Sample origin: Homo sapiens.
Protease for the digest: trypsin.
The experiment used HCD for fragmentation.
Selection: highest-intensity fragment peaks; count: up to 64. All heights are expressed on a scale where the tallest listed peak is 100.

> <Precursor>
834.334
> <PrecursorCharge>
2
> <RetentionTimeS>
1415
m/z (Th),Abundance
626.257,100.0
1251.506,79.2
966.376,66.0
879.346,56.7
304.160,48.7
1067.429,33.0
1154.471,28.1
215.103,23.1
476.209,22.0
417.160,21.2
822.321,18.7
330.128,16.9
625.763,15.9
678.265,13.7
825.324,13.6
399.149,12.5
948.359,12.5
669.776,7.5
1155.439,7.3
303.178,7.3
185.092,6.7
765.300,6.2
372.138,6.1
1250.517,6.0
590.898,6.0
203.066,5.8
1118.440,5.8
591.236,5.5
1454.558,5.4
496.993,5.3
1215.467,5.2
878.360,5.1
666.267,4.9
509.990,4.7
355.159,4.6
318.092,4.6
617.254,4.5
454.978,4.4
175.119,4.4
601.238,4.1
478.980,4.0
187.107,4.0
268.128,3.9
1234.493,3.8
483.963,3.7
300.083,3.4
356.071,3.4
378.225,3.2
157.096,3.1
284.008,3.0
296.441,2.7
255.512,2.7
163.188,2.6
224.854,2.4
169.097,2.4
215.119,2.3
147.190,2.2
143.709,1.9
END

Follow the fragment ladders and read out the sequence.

The precursor at m/z 834.334 with charge 2+ has a neutral mass of 1666.653 Da.

Here is the y series, read from the C-terminus and starting from water plus a proton (19.018):
y1 175.119: +156.101 = R
y2 304.160: +129.041 = perhaps E
y4 476.209: +172.049 = a gap, perhaps D + G
y5 591.236: +115.027 = D
y6 678.265: +87.029 = S
y7 765.300: +87.035 = S
y8 822.321: +57.021 = G
y9 879.346: +57.025 = G
y10 966.376: +87.030 = S
y11 1067.429: +101.053 = T
y12 1154.471: +87.042 = S
y13 1251.506: +97.035 = P
Difference between MH+ and the last y ion: 416.15 = a stretch that the mass alone does not identify

The b ladder begins at 1.007 (a proton) and is read from the N-terminus:
b2 215.103: +214.096 = a gap, perhaps D + V
b3 330.128: +115.025 = D
b4 417.160: +87.032 = S
b6 601.238: +184.078 = a gap, perhaps P + S

Result: [gap 214.096]DSPSTSGGSSD[gap 172.049][gap 129.041]R, incomplete where a mass is shown.

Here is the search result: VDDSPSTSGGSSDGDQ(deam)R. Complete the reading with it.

214.096 Da is VD, whose residues add up to 214.095.
172.049 Da is GD, whose residues add up to 172.048.
129.041 Da is Q(deam), whose residues add up to 129.043.
Total: 1666.655 Da calculated, 1666.653 Da from the precursor.

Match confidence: very strong
Assigned peaks:
626.257 y13++
1251.506 y13
966.376 y10
879.346 y9
304.160 y2
1067.429 y11
1154.471 y12
215.103 b2
476.209 y4
417.160 b4
822.321 y8
330.128 b3
678.265 y6
825.324 precursor-H2O++
399.149 b4-H2O
948.359 y10-H2O
669.776 y14++
185.092 SP internal
765.300 y7
203.066 DS internal
591.236 y5
318.092 DDS internal
617.254 y13-H2O++
175.119 y1
601.238 b6
187.107 a2
1234.493 y13-NH3
300.083 DDS-H2O internal
157.096 SP-CO internal